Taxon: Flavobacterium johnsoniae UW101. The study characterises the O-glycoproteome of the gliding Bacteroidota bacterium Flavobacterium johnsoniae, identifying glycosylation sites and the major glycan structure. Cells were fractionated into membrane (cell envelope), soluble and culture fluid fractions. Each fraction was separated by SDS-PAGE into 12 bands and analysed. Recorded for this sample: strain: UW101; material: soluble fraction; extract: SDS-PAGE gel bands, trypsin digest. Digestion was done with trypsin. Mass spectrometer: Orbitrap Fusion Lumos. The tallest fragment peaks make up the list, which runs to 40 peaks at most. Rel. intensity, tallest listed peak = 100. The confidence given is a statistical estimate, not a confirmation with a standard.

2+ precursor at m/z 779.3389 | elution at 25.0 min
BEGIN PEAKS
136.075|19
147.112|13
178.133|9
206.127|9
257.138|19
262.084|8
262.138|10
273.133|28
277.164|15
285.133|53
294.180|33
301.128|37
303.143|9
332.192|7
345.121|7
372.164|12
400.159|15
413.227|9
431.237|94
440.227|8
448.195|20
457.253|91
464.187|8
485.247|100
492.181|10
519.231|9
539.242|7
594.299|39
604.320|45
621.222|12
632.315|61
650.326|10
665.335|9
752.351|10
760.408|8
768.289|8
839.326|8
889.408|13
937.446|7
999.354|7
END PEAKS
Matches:
1. M(ox)NM(ox)FLHNVNYDK - 90%
Elemental formula: C67H100N18O21S2
Explained intensity: 9%
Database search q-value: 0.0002
From protein: site-specific DNA-methyltransferase (adenine-specific) (Fjoh_4393, A5FBM8)
Location: 263-274
Organism: Flavobacterium johnsoniae
Observed mass: 1556.663 Da
Order not fixed by the main ion series: M1-N2, M3-L5, N7-V8, N9-Y10
Fragment matches: y1 at 147.112; y2 at 262.138; y4 at 539.242; y6 at 752.351; y7 at 889.408; b2 at 262.084; b3-CH4SO at 345.121; Imm-Y at 136.075